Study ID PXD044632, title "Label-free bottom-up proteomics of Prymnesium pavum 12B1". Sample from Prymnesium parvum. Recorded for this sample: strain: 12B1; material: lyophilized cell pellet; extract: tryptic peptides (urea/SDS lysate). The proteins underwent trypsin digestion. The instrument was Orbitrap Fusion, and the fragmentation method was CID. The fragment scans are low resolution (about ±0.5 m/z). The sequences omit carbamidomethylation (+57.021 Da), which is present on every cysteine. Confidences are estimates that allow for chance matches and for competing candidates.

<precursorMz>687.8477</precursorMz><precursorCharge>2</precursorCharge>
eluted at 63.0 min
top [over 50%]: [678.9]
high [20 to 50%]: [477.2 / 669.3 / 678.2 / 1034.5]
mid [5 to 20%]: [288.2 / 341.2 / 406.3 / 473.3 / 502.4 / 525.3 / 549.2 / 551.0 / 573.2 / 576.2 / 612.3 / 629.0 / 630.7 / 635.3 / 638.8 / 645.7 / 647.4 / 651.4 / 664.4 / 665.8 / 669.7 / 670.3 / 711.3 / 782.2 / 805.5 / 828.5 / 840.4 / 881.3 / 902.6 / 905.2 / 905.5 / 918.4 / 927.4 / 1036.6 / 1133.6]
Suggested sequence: QLVEEEAVACVK (prob. 0.99)
Mass error: -3.8 ppm; Explained intensity: 49%; Cleavages seen: 7 of 11; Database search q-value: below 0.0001; Source protein: AB hydrolase-1 domain-containing protein (AB1Y20_019542, A0AB34JS29); Residues: 170-181; Protein's organism: Prymnesium parvum; Measured neutral mass: 1373.681 Da; Order not shown by the fragments: Q1-L2, C10-K12
Annotated peaks: y3+ at 406.3 | y4+ at 477.2 | y5+ at 576.2 | y6+ at 647.4 | y8+ at 905.5 | y9+ at 1034.5 | y10+ at 1133.6 | b3+ at 341.2 | b6-NH3+ at 711.3 | b8-NH3+ at 881.3 | prec-H2O++ at 678.9